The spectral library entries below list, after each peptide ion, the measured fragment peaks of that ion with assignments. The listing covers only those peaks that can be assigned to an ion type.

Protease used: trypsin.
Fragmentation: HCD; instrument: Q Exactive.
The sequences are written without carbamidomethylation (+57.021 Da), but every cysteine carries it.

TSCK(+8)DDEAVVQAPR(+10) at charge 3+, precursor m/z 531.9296
(101.071 405) [Imm-Q]
(102.056 297) [Imm-E]
(133.043 95) [Imm-C(cam)]
(161.092 195) [a2]
(171.076 102) [b2-H2O]
(185.128 455) [y1]
(189.087 221) [b2]
(282.180 258) [y2]
(353.219 450) [y3]
(481.278 935) [y4]
(580.345 1000) [y5]
(679.416 183) [y6]
(915.352 311) [b8]
Certainty: 99%

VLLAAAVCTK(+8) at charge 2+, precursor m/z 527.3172
(137.117 204) [y1-H2O]
(155.127 50) [y1]
(185.165 1000) [a2]
(213.160 678) [b2]
(242.150 193) [int. AAV]
(416.204 182) [y3]
(515.274 109) [y4]
(586.313 99) [y5]
(657.346 141) [y6]
(728.387 226) [y7]
(841.470 257) [y8]
Certainty: 99%